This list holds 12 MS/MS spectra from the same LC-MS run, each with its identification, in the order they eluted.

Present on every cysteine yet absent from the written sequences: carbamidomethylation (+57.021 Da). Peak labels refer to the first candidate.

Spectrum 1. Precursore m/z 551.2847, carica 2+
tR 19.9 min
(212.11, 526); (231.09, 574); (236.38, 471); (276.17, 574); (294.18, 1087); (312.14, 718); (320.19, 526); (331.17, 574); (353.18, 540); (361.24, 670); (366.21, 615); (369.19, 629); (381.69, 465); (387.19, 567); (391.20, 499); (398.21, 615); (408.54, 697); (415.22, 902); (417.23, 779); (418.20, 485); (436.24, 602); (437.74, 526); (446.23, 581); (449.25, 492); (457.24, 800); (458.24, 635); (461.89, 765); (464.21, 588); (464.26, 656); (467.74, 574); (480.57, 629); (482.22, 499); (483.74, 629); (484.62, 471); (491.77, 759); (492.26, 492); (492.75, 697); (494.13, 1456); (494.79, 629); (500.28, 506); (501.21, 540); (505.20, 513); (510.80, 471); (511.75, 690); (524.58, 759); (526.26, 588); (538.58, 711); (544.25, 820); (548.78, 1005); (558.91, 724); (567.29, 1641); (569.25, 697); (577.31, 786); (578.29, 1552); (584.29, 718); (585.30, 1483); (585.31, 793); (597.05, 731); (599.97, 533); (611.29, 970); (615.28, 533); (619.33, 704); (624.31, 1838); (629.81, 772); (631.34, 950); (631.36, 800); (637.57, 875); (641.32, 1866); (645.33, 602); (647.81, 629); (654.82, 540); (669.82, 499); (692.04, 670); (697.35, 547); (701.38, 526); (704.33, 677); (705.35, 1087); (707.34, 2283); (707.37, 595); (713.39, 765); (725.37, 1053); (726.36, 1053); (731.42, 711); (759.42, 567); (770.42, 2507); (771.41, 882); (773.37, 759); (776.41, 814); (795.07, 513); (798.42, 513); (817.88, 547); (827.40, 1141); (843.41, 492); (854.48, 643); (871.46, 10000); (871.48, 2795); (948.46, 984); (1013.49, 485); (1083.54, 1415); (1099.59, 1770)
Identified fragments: 231.09 -> b(2) | 294.18 -> y(2) | 415.22 -> TGKQ internal | 436.24 -> y(7)²⁺ | 457.24 -> y(3) | 567.29 -> y(4)-H2O | 585.30 -> y(4) | 645.33 -> b(6) | 713.39 -> y(5) | 770.42 -> y(6) | 871.46 -> y(7)
Sequences that fit:
1. TETGKQYFK (confidence 99%)

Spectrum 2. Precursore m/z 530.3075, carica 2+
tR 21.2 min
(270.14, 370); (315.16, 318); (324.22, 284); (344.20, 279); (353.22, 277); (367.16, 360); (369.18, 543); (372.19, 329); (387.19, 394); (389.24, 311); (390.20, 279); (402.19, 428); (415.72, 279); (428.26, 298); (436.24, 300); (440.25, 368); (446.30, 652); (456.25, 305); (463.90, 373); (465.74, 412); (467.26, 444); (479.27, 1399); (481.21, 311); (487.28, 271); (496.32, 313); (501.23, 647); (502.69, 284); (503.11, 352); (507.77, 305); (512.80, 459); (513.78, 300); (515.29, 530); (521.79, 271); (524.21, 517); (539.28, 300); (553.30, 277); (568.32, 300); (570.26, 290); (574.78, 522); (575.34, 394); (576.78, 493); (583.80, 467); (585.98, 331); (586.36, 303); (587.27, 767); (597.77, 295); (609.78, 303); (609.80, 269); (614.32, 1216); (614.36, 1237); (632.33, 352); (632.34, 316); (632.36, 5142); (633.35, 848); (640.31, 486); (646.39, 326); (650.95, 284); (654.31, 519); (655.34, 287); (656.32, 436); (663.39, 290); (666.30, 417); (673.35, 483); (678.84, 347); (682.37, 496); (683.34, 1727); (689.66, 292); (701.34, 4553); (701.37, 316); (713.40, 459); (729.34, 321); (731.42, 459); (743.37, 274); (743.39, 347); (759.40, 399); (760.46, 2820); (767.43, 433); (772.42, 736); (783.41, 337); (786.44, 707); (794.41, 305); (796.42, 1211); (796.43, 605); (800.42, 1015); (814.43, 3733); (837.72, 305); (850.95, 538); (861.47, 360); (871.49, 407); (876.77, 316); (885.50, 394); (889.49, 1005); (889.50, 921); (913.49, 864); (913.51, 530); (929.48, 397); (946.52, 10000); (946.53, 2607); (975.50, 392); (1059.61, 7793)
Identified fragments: 372.19 -> GEKG internal | 387.19 -> GESI internal | 428.26 -> b(4) | 446.30 -> y(4) | 467.26 -> b(5)-H2O | 521.79 -> precursor-NH3²⁺ | 575.34 -> y(5) | 614.32 -> b(6) | 614.36 -> y(6)-H2O | 632.36 -> y(6) | 673.35 -> a(7) | 683.34 -> b(7)-H2O | 701.34 -> b(7) | 760.46 -> y(7) | 786.44 -> a(8) | 796.42 -> b(8)-H2O | 814.43 -> b(8) | 871.49 -> y(8)-H2O | 885.50 -> a(9) | 889.49 -> y(8) | 913.49 -> b(9) | 929.48 -> y(9)-NH3 | 946.52 -> y(9) | 1059.61 -> precursor
Sequences that fit:
1. IGEKGESIVK (confidence 99%)
Organism: Chryseobacterium nematophagum

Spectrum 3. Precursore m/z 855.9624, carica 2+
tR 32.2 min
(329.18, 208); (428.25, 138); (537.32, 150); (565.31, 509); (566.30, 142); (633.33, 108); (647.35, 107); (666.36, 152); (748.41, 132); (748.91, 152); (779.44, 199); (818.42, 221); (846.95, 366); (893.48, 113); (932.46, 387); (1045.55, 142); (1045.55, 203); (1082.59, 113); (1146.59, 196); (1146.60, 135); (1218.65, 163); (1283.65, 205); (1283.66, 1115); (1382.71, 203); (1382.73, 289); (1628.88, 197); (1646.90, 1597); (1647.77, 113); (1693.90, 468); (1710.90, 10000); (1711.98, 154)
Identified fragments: 329.18 -> b(3) | 428.25 -> b(4) | 565.31 -> b(5) | 633.33 -> y(12)-H2O²⁺ | 666.36 -> b(6) | 748.41 -> y(14)²⁺ | 748.91 -> y(14)²⁺ M+1 | 779.44 -> b(7) | 818.42 -> y(8) | 846.95 -> precursor-H2O²⁺ | 893.48 -> b(8) | 932.46 -> y(9) | 1045.55 -> y(10) | 1082.59 -> y(11)-CH4SO | 1146.59 -> y(11) | 1283.65 -> y(12) | 1382.73 -> y(13) | 1710.90 -> precursor
Sequences that fit:
1. SQLVHTLNGSAM[Oxidation]ALPR (confidence 90%)

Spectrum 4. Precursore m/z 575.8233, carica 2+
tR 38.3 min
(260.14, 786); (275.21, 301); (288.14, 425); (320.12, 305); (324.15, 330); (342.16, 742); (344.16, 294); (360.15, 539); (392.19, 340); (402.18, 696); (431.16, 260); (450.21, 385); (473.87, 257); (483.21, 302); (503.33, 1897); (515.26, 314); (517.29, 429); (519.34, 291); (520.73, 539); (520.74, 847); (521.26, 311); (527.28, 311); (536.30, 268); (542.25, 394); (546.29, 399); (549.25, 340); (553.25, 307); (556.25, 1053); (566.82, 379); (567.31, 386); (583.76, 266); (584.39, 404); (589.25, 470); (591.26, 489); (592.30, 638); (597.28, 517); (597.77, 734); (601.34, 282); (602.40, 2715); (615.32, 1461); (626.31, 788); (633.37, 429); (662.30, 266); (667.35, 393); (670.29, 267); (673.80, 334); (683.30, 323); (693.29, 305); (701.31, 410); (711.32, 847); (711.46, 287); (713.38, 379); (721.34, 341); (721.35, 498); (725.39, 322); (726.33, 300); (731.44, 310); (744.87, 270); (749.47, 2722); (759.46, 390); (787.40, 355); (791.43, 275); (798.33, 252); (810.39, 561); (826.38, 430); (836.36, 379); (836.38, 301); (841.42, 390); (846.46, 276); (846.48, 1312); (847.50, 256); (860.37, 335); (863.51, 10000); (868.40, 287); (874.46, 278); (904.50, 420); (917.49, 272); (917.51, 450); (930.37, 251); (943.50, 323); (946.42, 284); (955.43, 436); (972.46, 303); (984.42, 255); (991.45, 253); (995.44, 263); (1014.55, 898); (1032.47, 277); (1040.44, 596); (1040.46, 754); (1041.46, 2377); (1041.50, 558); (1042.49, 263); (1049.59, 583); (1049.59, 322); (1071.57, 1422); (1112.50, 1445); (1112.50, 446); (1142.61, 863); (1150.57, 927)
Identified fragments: 260.14 -> a(2) | 288.14 -> b(2) | 402.18 -> b(3) | 503.33 -> y(4) | 549.25 -> b(4) | 566.82 -> precursor-H2O²⁺ | 567.31 -> precursor-NH3²⁺ | 584.39 -> y(5)-H2O | 602.40 -> y(5) | 749.47 -> y(6) | 846.48 -> y(7)-NH3 | 863.51 -> y(7) | 1049.59 -> y(8)
Sequences that fit:
1. TWNFVSLKR (confidence 99%)
Organism: Chryseobacterium nematophagum

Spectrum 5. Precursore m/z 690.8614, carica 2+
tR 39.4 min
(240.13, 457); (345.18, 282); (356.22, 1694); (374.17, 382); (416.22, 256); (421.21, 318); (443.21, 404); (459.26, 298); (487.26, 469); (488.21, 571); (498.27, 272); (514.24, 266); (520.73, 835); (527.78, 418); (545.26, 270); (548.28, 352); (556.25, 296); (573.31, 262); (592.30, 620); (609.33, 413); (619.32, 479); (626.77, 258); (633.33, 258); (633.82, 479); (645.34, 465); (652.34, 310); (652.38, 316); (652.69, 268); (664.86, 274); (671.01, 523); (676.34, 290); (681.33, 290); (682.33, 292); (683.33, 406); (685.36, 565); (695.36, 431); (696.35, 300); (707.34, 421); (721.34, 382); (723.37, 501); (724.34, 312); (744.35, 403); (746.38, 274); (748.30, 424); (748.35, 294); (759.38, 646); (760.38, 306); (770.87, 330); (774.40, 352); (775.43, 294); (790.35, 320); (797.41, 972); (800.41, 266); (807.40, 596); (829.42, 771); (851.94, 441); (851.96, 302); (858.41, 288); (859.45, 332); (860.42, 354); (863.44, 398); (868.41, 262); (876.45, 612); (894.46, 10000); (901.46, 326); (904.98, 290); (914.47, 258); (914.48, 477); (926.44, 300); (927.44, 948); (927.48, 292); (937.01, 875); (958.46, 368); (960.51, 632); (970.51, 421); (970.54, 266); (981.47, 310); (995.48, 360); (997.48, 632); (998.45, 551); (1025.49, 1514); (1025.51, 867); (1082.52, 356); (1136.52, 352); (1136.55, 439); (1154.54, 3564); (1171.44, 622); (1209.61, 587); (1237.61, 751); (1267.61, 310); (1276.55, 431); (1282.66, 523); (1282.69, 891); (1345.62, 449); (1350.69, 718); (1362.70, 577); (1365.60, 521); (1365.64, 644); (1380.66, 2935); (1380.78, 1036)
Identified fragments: 356.22 -> b(3) | 374.17 -> IEM internal | 421.21 -> SGYI internal | 487.26 -> b(4) | 592.30 -> y(5)-NH3 | 609.33 -> y(5) | 685.36 -> b(6) | 696.35 -> y(6) | 797.41 -> y(7) | 829.42 -> b(8) | 876.45 -> y(8)-H2O | 894.46 -> y(8) | 1025.49 -> y(9) | 1136.52 -> y(10)-H2O | 1154.54 -> y(10) | 1267.61 -> y(11)
Sequences that fit:
1. IIEMPTSGYIEK (confidence 99%)

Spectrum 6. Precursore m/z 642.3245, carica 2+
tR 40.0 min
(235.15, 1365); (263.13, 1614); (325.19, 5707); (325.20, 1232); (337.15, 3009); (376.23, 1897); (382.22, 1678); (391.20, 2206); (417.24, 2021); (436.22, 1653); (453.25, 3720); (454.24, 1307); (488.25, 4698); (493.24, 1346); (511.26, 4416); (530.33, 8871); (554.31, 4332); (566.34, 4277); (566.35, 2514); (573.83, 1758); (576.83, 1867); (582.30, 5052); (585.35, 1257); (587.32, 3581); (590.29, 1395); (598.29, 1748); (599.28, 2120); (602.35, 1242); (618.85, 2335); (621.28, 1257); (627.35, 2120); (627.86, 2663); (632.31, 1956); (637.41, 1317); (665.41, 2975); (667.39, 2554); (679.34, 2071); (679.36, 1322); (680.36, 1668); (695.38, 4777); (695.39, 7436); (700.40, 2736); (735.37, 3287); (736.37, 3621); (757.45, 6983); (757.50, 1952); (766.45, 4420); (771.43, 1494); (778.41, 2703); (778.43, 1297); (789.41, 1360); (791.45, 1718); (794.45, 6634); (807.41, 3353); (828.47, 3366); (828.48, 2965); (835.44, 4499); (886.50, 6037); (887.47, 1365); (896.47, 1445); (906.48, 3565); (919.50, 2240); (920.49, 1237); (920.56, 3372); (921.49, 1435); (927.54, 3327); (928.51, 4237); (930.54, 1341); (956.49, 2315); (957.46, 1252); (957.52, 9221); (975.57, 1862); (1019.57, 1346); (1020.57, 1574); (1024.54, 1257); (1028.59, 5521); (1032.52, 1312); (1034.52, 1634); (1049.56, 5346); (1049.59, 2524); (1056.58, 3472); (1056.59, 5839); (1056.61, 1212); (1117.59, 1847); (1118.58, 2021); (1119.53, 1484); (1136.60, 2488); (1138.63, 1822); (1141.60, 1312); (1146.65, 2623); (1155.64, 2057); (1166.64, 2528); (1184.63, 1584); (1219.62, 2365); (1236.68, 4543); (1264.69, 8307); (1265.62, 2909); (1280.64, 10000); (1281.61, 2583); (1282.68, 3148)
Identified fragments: 417.24 -> y(3) | 530.33 -> y(4) | 757.45 -> y(6) | 886.50 -> y(7) | 1049.56 -> y(8) | 1118.58 -> y(9)-H2O | 1136.60 -> y(9)
Sequences that fit:
1. M[Oxidation]SYENILLER (confidence 90%)

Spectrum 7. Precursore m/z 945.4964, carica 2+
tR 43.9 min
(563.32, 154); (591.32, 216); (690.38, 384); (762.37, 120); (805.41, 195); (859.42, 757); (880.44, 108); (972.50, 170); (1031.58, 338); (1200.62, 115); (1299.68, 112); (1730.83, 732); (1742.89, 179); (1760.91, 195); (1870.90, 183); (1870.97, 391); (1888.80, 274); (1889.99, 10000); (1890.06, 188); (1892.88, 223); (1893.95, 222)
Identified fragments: 563.32 -> a(5) | 591.32 -> b(5) | 690.38 -> b(6) | 762.37 -> y(6) | 805.41 -> b(7) | 859.42 -> y(7) | 972.50 -> y(8) | 1031.58 -> b(9) | 1200.62 -> y(10) | 1299.68 -> y(11) | 1889.99 -> precursor
Sequences that fit:
1. DKFSIVDIIPNEKEDK (confidence 90%)

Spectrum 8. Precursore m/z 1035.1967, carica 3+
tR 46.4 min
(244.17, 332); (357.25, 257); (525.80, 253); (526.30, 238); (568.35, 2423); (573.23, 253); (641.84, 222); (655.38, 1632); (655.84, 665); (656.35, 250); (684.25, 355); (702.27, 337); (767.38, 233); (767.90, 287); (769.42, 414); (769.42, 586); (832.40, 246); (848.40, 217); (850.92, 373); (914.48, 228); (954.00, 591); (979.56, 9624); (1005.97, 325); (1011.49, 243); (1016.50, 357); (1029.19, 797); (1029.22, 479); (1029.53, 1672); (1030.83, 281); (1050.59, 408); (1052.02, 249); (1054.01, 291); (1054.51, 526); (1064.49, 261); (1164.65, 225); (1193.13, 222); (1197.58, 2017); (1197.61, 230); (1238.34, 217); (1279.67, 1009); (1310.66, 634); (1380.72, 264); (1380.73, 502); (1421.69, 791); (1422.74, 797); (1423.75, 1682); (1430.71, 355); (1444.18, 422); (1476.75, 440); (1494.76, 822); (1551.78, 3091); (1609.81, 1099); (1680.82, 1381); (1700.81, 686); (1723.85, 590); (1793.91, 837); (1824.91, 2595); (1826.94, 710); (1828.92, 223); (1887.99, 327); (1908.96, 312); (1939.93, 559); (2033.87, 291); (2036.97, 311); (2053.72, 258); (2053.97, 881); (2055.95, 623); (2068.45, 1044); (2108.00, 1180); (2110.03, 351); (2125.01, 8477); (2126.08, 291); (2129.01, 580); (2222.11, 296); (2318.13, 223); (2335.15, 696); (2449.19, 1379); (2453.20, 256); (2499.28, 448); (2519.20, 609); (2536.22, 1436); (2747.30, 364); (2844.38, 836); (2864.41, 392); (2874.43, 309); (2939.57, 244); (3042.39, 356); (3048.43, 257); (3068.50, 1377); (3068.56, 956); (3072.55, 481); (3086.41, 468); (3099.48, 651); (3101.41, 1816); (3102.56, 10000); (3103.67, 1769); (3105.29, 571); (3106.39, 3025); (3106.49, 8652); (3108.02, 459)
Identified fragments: 244.17 -> y(2) | 357.25 -> y(3) | 525.80 -> y(10)²⁺ | 568.35 -> y(5) | 655.38 -> y(6) | 655.84 -> b(11)²⁺ | 767.38 -> y(15)-H2O²⁺ | 767.90 -> b(13)-H2O²⁺ | 769.42 -> y(7) | 832.40 -> y(16)-NH3²⁺ | 954.00 -> y(18)²⁺ | 979.56 -> y(9) | 1011.49 -> b(8) | 1029.19 -> precursor-H2O³⁺ | 1029.53 -> precursor-NH3³⁺ | 1050.59 -> y(10) | 1054.01 -> b(19)-H2O²⁺ | 1054.51 -> b(19)-NH3²⁺ | 1164.65 -> y(11) | 1197.58 -> b(10) | 1279.67 -> y(12) | 1310.66 -> b(11) | 1380.72 -> y(13) | 1421.69 -> b(26)-H2O²⁺ | 1423.75 -> b(12) | 1430.71 -> b(26)²⁺ | 1476.75 -> y(14)-H2O | 1494.76 -> y(14) | 1551.78 -> y(15) | 1609.81 -> b(14) | 1680.82 -> y(16) | 1723.85 -> b(15) | 1793.91 -> y(17) | 1824.91 -> b(16) | 1939.93 -> b(17) | 2053.97 -> b(18) | 2108.00 -> b(19)-NH3 | 2125.01 -> b(19) | 2318.13 -> b(21)-NH3 | 2335.15 -> b(21) | 2449.19 -> b(22) | 2499.28 -> y(23) | 2519.20 -> b(23)-NH3 | 2536.22 -> b(23) | 2747.30 -> b(25)
Sequences that fit:
1. VINDYDKYSVLIEGNTDNAPLNSPNLPK (confidence 99%)

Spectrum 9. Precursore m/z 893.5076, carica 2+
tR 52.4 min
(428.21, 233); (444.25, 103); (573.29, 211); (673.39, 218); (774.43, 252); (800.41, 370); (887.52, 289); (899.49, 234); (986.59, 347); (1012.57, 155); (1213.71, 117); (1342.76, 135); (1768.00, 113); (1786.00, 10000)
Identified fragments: 444.25 -> b(4) | 573.29 -> b(5) | 673.39 -> y(7) | 774.43 -> y(8) | 800.41 -> b(7) | 887.52 -> y(9) | 899.49 -> b(8) | 986.59 -> y(10) | 1012.57 -> b(9) | 1213.71 -> y(12) | 1342.76 -> y(13) | 1786.00 -> precursor
Sequences that fit:
1. SKDIEQVVITGVADIAK (confidence 90%)

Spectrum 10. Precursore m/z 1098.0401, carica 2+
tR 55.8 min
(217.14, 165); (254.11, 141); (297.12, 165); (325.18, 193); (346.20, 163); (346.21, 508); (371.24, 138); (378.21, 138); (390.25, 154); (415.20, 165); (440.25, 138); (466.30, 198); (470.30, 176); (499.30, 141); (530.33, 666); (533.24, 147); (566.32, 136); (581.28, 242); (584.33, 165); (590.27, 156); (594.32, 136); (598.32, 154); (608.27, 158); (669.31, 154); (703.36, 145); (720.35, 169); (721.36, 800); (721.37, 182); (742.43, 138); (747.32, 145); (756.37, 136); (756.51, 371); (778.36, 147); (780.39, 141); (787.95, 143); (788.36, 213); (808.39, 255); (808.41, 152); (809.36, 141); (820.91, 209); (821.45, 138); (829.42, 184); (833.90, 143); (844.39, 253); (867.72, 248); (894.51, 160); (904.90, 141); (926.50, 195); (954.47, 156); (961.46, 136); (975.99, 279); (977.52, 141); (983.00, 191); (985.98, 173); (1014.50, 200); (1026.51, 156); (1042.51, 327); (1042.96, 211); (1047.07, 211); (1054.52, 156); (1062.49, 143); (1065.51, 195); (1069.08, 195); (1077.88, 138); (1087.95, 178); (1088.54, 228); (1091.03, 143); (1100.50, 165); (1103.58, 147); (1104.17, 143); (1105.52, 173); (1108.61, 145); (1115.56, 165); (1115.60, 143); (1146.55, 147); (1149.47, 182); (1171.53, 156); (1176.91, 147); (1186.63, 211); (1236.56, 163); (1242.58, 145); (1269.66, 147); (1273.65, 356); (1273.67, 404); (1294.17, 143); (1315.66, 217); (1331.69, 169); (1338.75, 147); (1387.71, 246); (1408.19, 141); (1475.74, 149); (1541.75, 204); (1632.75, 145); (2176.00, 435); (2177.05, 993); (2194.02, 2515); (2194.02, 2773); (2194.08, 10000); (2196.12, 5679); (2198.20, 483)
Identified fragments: 217.14 -> a(2) | 346.21 -> y(3) | 530.33 -> y(5) | 590.27 -> b(5)-H2O | 608.27 -> b(5) | 703.36 -> b(6)-H2O | 721.36 -> b(6) | 756.51 -> y(7) | 808.39 -> b(7) | 975.99 -> y(18)²⁺ | 1062.49 -> b(10)-H2O | 1115.60 -> y(10) | 1186.63 -> y(11) | 1273.67 -> y(12) | 1387.71 -> y(13)
Sequences that fit:
1. LMYEALSNSADEDLLAIAQK (confidence 90%)
Organism: Chryseobacterium nematophagum

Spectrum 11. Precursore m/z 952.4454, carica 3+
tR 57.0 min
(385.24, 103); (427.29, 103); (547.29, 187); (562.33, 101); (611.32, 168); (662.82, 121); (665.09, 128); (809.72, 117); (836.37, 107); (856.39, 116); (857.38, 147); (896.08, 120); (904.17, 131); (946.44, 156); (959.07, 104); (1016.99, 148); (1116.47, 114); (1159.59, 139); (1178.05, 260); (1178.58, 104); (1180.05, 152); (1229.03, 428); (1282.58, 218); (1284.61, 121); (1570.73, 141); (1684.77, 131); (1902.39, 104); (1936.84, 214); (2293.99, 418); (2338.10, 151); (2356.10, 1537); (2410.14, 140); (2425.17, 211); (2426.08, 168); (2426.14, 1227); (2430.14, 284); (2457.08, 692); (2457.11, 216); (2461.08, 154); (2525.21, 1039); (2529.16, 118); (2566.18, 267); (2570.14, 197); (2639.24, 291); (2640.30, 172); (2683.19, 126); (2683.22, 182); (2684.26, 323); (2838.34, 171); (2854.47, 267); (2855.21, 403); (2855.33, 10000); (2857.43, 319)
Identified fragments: 547.29 -> y(4) | 562.33 -> b(5) | 836.37 -> y(6) | 946.44 -> precursor-H2O³⁺ | 1229.03 -> y(19)²⁺ | 1570.73 -> y(12) | 1684.77 -> y(13) | 1936.84 -> y(15) | 2293.99 -> y(18) | 2457.08 -> y(19) | 2566.18 -> b(21) | 2570.14 -> y(20) | 2683.22 -> y(21) | 2855.33 -> precursor
Sequences that fit:
1. ATLLYDEIDHNPLFETFCEKEDR (confidence 90%)
Organism: Chryseobacterium nematophagum

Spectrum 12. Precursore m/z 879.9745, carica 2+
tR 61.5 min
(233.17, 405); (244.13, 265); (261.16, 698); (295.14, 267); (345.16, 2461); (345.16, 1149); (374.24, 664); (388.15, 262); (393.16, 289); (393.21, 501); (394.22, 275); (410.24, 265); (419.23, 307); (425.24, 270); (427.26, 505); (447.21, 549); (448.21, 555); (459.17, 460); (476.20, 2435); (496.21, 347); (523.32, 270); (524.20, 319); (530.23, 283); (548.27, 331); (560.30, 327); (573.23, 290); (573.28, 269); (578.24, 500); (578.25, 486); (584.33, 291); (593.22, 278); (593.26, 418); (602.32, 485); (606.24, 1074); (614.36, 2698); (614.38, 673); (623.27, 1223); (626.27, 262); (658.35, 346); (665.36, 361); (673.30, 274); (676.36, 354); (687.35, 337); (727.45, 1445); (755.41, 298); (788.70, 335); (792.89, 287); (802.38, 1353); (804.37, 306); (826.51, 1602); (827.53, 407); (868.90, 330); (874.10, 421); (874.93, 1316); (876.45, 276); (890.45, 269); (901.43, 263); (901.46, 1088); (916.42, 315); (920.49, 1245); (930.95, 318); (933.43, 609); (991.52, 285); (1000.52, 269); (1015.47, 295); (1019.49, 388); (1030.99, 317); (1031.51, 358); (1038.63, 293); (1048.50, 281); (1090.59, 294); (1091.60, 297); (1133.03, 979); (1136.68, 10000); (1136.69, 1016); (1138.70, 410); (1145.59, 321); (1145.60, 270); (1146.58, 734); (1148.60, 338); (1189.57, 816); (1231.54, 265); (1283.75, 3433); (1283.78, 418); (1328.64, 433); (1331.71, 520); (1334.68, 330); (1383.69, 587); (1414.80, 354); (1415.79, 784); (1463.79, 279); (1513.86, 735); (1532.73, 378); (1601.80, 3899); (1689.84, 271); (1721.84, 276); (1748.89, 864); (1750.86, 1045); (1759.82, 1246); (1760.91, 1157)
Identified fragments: 345.16 -> b(3) | 410.24 -> PNVV internal | 459.17 -> b(4)-NH3 | 476.20 -> b(4) | 523.32 -> PNVVI internal | 606.24 -> b(5)-NH3 | 614.36 -> y(6) | 623.27 -> b(5) | 727.45 -> y(7) | 826.51 -> y(8) | 933.43 -> b(8) | 1015.47 -> b(9)-NH3 | 1136.68 -> y(11) | 1145.59 -> b(10) | 1283.75 -> y(12) | 1414.80 -> y(13) | 1513.86 -> y(14)
Sequences that fit:
1. NMVMFPNVVIPITAGR (confidence 90%)
Organism: Chryseobacterium nematophagum
Looks chimeric with: FLLADNSEFPEDLFVVHTEYPR (3+, m/z 880.10): 261.16 -> b(2) | 374.24 -> b(3) | 560.30 -> b(5) | 802.38 -> y(6) | 901.46 -> y(7) | 1601.80 -> y(13)

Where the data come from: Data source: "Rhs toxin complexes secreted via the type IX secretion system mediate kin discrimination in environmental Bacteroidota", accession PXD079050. Sample species: Chryseobacterium nematophagum. Conditions of this sample: material: culture supernatant (secreted proteins); time: overnight culture; extract: TCA precipitation. Proteins were digested with trypsin. MS instrument: timsTOF HT.